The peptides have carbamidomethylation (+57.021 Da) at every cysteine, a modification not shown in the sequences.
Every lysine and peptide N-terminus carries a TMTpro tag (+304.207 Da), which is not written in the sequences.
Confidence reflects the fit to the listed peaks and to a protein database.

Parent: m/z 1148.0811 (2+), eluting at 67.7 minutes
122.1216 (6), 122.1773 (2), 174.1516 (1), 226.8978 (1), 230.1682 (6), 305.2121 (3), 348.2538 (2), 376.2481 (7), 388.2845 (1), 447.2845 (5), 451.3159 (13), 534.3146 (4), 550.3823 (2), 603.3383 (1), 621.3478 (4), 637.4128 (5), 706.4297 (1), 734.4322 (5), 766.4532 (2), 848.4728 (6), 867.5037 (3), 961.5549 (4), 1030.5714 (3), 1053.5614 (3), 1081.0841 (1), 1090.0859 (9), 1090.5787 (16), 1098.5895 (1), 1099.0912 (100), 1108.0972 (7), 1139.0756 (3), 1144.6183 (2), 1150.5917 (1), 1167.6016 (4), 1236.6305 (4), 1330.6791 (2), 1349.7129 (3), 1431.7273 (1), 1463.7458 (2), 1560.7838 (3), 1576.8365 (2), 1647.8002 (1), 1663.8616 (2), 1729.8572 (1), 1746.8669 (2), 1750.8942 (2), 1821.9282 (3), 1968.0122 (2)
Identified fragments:
451.3159  y1 +K
550.3823  y2 +V
637.4128  y3 +S
766.4532  y4 +E
867.5037  y5 +T
1053.5614  y7 +GE
1167.6016  y8 +N
376.2481  b1 +A
447.2845  b2 +A
534.3146  b3 +S
621.3478  b4 +S
734.4322  b5 +L
848.4728  b6 +N
961.5549  b7 +L
1150.5917  y8-NH3
1236.6305  y9-H3PO4
1349.7129  y10-H3PO4
1463.7458  y11-H3PO4
1576.8365  y12-H3PO4
1663.8616  y13-H3PO4
1750.8942  y14-H3PO4
1821.9282  y15-H3PO4
603.3383  b4-H2O
1030.5714  b8-H3PO4
1144.6183  b9-H3PO4
1330.6791  b11-H3PO4
1431.7273  b12-H3PO4
1560.7838  b13-H3PO4
1647.8002  b14-H3PO4
1746.8669  b15-H3PO4
348.2538  a1
1099.0912  precursor-H3PO4++
1139.0756  precursor-H2O++
305.2121  tag ion
Best match: AASSLNLS[Phospho]NGETESVK
ID confidence: 99%
Molecular formula: C81[13C]14H162N21[15N]4O37P
Mass error: -7.7 ppm
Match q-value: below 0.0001
Observed mass: 2294.148 Da
Order not shown by the fragments: G10-E11

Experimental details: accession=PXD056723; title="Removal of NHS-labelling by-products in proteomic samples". Species listed for the study: Homo sapiens and Bos taurus. Sample details: strain: Expi293; material: cell line tryptic peptides; treatment: pooled quench conditions; extract: phosphopeptide enriched (Zr IMAC); pooled channels: Tris, hydroxylamine, methylamine quench. Protein digestion was performed with trypsin. Tandem mass spectra were obtained on Orbitrap Ascend by means of HCD fragmentation.